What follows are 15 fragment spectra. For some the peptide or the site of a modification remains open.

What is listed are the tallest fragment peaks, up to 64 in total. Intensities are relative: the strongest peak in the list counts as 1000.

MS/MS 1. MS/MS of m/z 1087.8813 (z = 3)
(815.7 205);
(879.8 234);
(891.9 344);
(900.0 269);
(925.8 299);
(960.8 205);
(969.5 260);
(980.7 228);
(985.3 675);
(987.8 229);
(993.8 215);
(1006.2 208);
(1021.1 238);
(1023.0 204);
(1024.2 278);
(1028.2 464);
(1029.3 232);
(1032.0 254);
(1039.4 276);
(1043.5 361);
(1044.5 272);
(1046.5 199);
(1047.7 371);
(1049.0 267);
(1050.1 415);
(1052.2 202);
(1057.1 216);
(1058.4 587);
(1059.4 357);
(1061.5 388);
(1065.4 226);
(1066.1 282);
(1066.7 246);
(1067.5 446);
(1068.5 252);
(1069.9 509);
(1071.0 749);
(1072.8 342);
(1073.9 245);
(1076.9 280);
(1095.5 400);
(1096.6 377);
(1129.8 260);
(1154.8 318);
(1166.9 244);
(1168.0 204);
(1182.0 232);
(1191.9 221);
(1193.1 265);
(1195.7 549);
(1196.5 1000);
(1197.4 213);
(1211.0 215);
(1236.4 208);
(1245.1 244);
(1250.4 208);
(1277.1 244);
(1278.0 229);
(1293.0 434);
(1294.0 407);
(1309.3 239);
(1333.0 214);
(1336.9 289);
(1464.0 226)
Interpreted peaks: none made
Top hit: no confident match
Measured neutral mass: 3260.622 Da

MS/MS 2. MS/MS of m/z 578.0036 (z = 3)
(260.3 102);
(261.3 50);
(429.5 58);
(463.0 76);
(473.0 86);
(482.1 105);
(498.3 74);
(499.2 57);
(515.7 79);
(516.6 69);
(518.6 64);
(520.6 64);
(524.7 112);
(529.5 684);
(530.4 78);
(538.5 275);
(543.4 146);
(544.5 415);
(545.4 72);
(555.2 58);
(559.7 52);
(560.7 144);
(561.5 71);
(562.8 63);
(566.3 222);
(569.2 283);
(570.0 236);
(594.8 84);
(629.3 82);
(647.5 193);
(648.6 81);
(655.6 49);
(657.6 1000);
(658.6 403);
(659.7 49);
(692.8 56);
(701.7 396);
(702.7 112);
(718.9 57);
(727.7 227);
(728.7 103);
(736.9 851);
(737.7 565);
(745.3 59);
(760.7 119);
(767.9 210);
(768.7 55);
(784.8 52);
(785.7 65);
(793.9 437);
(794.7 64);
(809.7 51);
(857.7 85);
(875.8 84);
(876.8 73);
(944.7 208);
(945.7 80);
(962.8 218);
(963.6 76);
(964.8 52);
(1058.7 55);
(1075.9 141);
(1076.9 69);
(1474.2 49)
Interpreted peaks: y(6) at 657.6; y(14)++ at 736.9; b(10)-H2O++ at 529.5; b(15)++ at 793.9; y(5) at 544.5; y(6) iso1 at 658.6; b(13)++ at 701.7; b(10)++ at 538.5; y(14)-H2O++ at 727.7; b(9) at 962.8; b(9)-H2O at 944.7; b(6) at 647.5; y(10)++ at 543.4; b(10) at 1075.9; b(7) at 760.7; b(9)++ at 482.1; y(2) at 260.3; b(9)-H2O++ at 473.0; y(8) at 857.7; b(8) at 875.8; b(11)++ at 594.8; b(6) iso1 at 648.6; b(9)-H2O iso1 at 945.7; b(9) iso1 at 963.6; y(5) iso1 at 545.4; b(10) iso1 at 1076.9
Top hit: FLSEGLLDSLLNVAIK (99%)
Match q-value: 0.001 | Measured neutral mass: 1730.989 Da | Residues whose order the peaks leave open: F1-L2, S3-L6, N12-V13

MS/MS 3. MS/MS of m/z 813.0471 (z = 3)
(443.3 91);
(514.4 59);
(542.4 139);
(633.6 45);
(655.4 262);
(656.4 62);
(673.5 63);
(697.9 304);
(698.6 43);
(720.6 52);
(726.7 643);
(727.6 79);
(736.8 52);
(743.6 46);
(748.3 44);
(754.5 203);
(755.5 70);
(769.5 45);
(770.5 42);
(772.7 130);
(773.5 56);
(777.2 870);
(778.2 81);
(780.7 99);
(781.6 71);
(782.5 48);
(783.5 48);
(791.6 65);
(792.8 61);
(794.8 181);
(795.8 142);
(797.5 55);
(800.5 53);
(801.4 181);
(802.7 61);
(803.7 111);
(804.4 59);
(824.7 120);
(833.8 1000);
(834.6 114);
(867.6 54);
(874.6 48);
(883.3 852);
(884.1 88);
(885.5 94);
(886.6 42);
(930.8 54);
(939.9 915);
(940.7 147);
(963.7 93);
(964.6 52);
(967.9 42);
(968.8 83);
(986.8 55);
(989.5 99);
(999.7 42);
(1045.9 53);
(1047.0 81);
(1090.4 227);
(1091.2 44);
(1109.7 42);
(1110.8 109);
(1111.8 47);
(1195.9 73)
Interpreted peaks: y(14)++ at 833.8; y(16)++ at 939.9; y(13)++ at 777.2; y(15)++ at 883.3; y(6) or y(12)++ at 726.7; b(6)-H2O at 655.4; y(19)++ at 1090.4; b(7)-H2O at 754.5; b(5)-H2O or b(10)++ at 542.4; b(7) at 772.7; y(14)-H2O++ at 824.7; y(17)++ at 989.5; b(8) at 885.5; b(4)-H2O at 443.3; b(9)-H2O at 968.8; y(18)++ at 1047.0; b(7)-H2O iso1 at 755.5; b(6) at 673.5; b(6)-H2O iso1 at 656.4; b(7) iso1 at 773.5; b(9) at 986.8; b(8)-H2O at 867.6; b(8) iso1 at 886.6
Top hit: EESDVLVLTPDNFDHEVGHER (90%)
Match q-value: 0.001 | Measured neutral mass: 2436.119 Da | Residues whose order the peaks leave open: P10-R21

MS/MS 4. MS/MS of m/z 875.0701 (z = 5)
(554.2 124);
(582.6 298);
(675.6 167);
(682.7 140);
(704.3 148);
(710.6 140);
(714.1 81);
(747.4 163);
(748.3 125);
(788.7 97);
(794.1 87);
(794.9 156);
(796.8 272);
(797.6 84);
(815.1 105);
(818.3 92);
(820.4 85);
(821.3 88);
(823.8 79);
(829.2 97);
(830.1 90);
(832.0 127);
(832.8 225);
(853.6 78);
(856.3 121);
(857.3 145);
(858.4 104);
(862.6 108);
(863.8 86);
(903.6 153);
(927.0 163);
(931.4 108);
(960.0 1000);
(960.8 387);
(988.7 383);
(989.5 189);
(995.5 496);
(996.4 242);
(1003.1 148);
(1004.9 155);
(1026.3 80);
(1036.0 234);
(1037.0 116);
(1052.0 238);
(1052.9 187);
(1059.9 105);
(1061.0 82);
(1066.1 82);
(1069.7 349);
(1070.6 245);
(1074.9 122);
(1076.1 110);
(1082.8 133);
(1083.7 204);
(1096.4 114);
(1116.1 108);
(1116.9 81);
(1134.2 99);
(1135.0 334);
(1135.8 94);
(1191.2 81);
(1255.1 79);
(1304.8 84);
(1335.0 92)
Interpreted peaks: y(19)++ at 960.0; y(20)++ at 995.5; b(17)++ at 988.7; b(9) at 1083.7; b(19)++ at 1134.2; b(14)++ at 829.2; b(22)++ at 1255.1
Top hit: LLQPIKDQFPILSYGDFYQLAGVVAVEVTGGPEIPFHPGR isolated at M+3 (80%); LLQPIKDQFPILSYGDFYQ[Deamidated]LAGVVAVEVTGGPEIPFHPGR isolated at M+2 (5%)
The 1 Da shift has two readings: isotope or deamidation.
Measured neutral mass: 4370.314 Da (M+3 peak)

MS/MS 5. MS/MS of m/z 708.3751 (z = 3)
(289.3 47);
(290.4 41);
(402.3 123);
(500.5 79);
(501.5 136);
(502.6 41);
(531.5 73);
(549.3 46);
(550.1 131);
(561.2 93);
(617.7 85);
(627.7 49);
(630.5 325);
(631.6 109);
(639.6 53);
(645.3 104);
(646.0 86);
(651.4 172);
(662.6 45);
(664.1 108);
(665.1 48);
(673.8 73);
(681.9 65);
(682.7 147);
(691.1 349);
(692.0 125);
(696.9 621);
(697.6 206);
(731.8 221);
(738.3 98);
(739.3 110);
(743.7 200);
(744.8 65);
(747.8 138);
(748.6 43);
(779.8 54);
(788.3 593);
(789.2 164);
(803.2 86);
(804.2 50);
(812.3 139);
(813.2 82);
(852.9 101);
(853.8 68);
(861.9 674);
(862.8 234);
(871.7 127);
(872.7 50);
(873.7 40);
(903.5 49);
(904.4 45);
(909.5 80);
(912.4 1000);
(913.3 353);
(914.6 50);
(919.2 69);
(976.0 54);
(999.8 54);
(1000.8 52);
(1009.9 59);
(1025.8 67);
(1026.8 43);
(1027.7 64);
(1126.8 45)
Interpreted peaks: none made
Top hit: unknown
Measured neutral mass: 2122.103 Da

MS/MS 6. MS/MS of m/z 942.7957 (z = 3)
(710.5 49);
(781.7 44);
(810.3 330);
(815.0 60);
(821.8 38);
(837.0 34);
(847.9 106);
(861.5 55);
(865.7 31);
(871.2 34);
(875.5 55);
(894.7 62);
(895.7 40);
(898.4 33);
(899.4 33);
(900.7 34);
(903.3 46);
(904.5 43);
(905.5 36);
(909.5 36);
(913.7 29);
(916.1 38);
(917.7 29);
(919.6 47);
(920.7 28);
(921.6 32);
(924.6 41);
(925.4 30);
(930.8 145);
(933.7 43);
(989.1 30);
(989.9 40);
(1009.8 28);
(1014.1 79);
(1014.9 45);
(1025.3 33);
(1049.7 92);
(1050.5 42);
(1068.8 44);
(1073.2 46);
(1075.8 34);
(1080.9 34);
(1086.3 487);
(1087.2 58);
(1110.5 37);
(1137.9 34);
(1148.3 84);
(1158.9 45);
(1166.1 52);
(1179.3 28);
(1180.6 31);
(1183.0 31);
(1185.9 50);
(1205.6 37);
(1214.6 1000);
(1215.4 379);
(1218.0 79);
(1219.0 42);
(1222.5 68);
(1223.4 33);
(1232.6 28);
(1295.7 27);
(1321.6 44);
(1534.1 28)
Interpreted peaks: none made
Top hit: none found
Measured neutral mass: 2825.365 Da

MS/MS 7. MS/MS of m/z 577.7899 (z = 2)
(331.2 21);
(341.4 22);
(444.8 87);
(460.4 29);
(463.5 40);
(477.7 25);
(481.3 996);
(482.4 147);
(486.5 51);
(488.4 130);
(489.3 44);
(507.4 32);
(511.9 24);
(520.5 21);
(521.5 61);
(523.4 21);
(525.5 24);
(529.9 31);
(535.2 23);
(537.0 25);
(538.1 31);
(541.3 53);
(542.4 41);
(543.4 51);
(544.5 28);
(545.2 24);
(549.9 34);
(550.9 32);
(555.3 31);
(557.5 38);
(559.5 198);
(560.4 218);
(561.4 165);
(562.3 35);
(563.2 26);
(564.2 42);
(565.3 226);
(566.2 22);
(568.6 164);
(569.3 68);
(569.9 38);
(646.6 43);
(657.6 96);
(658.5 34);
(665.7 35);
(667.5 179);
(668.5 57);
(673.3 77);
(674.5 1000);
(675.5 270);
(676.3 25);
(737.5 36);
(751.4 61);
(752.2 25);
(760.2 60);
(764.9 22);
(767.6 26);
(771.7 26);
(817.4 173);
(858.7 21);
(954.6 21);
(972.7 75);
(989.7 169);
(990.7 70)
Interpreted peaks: b(5) at 674.5; y(4) at 481.3; b(5) iso1 at 675.5; y(5) at 667.5; b(8) at 989.7; y(4) iso1 at 482.4; b(4) at 488.4; b(8) iso1 at 990.7; y(5) iso1 at 668.5; b(4) iso1 at 489.3; a(4) at 460.4; b(3) at 341.4; b(7) at 858.7
Top hit: LLNFWPSMF (98%)
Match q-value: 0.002 | Measured neutral mass: 1153.565 Da | Residues whose order the peaks leave open: L1-N3, P6-S7

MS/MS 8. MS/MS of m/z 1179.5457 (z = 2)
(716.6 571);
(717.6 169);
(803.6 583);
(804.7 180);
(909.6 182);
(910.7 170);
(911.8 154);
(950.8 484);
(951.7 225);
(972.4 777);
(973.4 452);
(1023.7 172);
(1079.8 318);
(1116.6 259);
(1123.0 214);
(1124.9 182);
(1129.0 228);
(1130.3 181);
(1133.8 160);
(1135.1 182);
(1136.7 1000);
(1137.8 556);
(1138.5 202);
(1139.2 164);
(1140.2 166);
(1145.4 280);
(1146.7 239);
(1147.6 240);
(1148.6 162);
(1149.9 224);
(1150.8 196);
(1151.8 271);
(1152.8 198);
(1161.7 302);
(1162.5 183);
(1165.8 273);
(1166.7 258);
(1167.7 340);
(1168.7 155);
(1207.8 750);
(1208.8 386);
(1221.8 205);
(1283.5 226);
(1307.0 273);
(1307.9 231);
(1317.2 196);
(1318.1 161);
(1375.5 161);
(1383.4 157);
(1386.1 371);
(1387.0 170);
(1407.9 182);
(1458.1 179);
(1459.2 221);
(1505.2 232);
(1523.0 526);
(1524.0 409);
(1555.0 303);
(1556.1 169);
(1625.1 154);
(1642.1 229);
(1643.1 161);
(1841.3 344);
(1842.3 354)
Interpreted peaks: y(10) at 1136.7; y(11) at 1207.8; y(7) at 803.6; y(6) at 716.6; y(10) iso1 at 1137.8; y(14) at 1523.0; y(8) at 950.8; y(14) iso1 at 1524.0; y(11) iso1 at 1208.8; y(9) at 1079.8; b(15) at 1555.0; y(12) at 1307.0; y(12) iso1 at 1307.9; b(16) at 1642.1; y(8) iso1 at 951.7; b(12) at 1221.8; b(14) at 1407.9; y(7) iso1 at 804.7; a(10) at 1023.7; y(6) iso1 at 717.6; b(15) iso1 at 1556.1; b(16) iso1 at 1643.1
Top hit: YVVDGDSVSEVAGEFSPSEEVR isolated at M+1 (90%)
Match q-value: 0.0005 | Measured neutral mass: 2357.077 Da (M+1 peak) | Residues whose order the peaks leave open: Y1-V8, S9-E10, P17-R22

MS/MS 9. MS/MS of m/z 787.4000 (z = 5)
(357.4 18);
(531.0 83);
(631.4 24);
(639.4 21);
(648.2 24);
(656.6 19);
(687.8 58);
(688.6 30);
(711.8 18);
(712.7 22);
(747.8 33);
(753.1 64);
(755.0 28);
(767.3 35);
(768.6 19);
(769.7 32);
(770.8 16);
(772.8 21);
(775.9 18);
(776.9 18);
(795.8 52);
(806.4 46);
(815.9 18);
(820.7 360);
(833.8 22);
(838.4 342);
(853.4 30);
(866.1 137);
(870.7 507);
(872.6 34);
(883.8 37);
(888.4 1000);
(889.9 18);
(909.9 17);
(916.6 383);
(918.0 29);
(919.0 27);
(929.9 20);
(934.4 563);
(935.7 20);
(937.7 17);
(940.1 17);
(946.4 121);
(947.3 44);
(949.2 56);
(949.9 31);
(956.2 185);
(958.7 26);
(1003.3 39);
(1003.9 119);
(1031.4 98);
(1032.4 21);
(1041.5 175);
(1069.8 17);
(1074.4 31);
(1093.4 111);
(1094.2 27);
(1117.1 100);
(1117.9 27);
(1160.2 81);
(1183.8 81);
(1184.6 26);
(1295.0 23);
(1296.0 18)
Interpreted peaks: b(19)-H2O++ at 956.2; y(28)+++ or b(21)-H2O++ at 1041.5; y(17)++ at 946.4; y(27)+++ at 1003.9; y(30)+++ at 1093.4; y(31)+++ at 1117.1; y(19)++ at 1031.4; y(33)+++ at 1183.8; y(32)+++ at 1160.2; y(18)++ at 1003.3; y(16)++ at 918.0
Top hit: LSALAEAGVIYVMTHDSIGLGEDGPTHQ[Deamidated]PIEHLASFR (65%); LSALAEAGVIYVMTHDSIGLGEDGPTHQPIEHLASFR isolated at M+1 (20%)
The 1 Da shift has two readings: isotope or deamidation.
Measured neutral mass: 3931.964 Da

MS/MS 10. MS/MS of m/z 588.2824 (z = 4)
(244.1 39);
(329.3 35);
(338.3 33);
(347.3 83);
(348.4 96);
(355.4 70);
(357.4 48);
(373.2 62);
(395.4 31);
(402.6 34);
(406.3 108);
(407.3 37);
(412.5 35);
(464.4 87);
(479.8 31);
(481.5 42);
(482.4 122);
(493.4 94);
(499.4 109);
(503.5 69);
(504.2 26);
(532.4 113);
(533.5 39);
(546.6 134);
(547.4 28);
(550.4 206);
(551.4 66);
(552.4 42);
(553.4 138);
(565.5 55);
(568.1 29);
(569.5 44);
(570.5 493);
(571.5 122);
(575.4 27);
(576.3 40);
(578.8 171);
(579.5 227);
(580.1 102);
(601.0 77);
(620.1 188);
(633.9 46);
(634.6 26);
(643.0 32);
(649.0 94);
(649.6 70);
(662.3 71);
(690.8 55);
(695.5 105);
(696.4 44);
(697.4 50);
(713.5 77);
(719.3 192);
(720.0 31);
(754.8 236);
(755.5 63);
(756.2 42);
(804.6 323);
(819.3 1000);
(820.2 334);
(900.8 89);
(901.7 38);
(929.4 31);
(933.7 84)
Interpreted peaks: b(15)++ at 819.3; b(14)++ at 754.8; y(6) at 550.4; b(13)++ at 719.3; b(17)+++ at 620.1; b(15)+++ at 546.6; y(6)-H2O at 532.4; b(8)++ at 499.4; y(4) at 406.3; y(7)-H2O at 695.5; y(5) at 493.4; b(16)++ at 900.8; y(7) at 713.5; y(6) iso1 at 551.4; y(6)-H2O iso1 at 533.5; b(5)-H2O at 575.4
Top hit: YKDEGKEM[Oxidation]VVLAGAEYGSGSSR isolated at M+1 (90%)
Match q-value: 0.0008 | Measured neutral mass: 2349.100 Da (M+1 peak) | Residues whose order the peaks leave open: Y1-M8, V9-G13, G19-R22

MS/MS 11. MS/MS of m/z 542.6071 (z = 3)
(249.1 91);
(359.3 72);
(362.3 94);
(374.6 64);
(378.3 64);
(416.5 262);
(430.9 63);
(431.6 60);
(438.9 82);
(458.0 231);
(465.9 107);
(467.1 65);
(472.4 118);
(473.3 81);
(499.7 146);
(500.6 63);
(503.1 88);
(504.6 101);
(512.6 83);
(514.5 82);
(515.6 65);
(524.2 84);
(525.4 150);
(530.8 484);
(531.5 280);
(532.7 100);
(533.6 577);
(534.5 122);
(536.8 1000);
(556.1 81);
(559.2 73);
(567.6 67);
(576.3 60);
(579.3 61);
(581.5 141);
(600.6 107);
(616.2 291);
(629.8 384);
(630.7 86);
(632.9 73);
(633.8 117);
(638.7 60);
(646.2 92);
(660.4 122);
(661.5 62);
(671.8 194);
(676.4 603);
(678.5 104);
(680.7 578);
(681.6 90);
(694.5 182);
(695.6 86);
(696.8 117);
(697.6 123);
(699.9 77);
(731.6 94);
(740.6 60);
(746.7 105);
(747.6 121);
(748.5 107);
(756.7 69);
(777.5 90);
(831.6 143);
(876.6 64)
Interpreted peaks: y(13)++ at 777.5; b(8)++ at 438.9
Top hit: ASVSQM[Oxidation]KQEGFQLR isolated at M+1 (35%)
Measured neutral mass: 1624.799 Da (M+1 peak)

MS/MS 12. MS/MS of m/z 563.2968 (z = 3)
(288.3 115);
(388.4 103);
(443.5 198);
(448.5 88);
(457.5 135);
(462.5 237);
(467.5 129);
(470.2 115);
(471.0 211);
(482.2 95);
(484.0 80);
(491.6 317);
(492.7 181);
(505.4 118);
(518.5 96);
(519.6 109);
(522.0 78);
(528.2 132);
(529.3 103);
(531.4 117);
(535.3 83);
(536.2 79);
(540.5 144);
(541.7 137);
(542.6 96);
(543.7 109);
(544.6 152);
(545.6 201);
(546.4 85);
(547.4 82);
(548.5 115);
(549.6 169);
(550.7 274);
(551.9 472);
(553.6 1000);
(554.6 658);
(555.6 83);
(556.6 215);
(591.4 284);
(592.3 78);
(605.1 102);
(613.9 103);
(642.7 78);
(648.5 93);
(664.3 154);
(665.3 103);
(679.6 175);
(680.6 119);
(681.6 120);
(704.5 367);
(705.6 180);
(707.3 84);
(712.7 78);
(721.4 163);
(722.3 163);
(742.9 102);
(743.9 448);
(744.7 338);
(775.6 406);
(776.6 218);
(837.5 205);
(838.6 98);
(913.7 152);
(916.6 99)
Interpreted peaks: y(7) at 775.6; y(6) at 704.5; y(5) at 591.4; y(4) at 462.5; y(7) iso1 at 776.6; y(6) iso1 at 705.6; b(11)++ at 549.6; b(9) at 913.7; b(9)++ or y(9)-H2O++ at 457.5; y(7)++ or y(3)-NH3 at 388.4; b(12)++ at 613.9; b(14)++ at 707.3; y(5) iso1 at 592.3
Top hit: LKDATLN[Deamidated]GVALEGEEK (70%)
Measured neutral mass: 1686.869 Da

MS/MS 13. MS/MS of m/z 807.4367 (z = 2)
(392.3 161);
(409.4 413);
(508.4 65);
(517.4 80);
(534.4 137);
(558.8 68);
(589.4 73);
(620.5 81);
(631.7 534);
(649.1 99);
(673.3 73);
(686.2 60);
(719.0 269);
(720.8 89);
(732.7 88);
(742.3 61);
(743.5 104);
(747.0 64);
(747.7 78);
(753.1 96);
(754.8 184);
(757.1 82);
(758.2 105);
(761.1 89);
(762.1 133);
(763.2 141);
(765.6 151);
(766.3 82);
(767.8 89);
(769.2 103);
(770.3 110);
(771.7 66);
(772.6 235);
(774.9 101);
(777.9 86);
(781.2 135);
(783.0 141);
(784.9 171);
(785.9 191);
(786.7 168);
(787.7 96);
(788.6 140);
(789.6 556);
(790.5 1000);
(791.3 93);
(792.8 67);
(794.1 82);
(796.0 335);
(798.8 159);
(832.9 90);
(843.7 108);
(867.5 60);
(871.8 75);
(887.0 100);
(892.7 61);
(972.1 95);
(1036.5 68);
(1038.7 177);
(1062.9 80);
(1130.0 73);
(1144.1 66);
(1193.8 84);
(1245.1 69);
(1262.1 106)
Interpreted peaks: none made
Top hit: no confident match
Measured neutral mass: 1612.859 Da

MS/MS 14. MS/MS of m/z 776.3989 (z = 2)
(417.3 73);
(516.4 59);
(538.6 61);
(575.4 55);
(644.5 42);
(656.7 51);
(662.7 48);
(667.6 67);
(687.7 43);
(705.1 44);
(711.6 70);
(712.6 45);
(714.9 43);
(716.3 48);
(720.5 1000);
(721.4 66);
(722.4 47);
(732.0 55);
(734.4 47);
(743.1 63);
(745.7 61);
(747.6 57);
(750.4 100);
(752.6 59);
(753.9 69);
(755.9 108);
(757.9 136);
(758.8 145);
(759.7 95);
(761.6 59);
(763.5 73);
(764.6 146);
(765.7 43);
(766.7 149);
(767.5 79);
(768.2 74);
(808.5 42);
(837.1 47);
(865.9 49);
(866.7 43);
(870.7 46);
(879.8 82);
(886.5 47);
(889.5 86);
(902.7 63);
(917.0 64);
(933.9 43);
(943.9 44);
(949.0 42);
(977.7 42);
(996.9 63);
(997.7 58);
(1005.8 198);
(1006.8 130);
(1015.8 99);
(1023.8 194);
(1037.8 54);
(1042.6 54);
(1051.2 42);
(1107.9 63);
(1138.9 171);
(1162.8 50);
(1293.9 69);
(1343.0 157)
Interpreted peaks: y(9) at 1005.8; parent-H2O++ at 766.7; y(9) iso1 at 1006.8; b(7) at 750.4
Top hit: VDSMIGM[Oxidation]LLEGLEK isolated at M+1 (40%); PAFTLGGTGGGIAYNR (5%)
More than one peptide fits the precursor and some of the fragments.
Measured neutral mass: 1550.783 Da (M+1 peak)

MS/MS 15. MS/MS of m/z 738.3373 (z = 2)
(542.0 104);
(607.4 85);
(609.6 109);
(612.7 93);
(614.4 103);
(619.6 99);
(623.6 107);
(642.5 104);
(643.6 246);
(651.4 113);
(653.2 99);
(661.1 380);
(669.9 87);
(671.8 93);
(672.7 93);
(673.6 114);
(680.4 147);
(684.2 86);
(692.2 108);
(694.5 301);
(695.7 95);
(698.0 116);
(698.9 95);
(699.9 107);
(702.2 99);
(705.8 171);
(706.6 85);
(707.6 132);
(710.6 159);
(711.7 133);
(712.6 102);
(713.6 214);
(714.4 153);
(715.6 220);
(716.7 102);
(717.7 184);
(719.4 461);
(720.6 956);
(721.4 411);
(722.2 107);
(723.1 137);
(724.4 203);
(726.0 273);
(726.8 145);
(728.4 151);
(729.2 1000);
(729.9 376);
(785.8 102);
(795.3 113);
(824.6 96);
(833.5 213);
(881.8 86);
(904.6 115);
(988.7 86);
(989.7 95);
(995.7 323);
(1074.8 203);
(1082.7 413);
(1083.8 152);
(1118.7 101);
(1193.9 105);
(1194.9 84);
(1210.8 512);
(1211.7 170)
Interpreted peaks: parent-H2O++ at 729.2; y(9) at 1210.8; y(8) at 1082.7; y(7) at 995.7; b(8) at 1074.8; y(9) iso1 at 1211.7; y(8) iso1 at 1083.8; y(5) at 680.4; y(8)++ at 542.0
Top hit: HQQSPW[Dioxidation]YDNLR (85%)
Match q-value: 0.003 | Measured neutral mass: 1474.660 Da | Residues whose order the peaks leave open: H1-Q2, P5-W6, Y7-D8, N9-R11

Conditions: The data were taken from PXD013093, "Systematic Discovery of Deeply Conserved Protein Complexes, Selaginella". Derived from Selaginella moellendorffii. The sample was digested using trypsin. Data acquired on Orbitrap Fusion Lumos. Expect fragment mass errors of up to 0.5 m/z.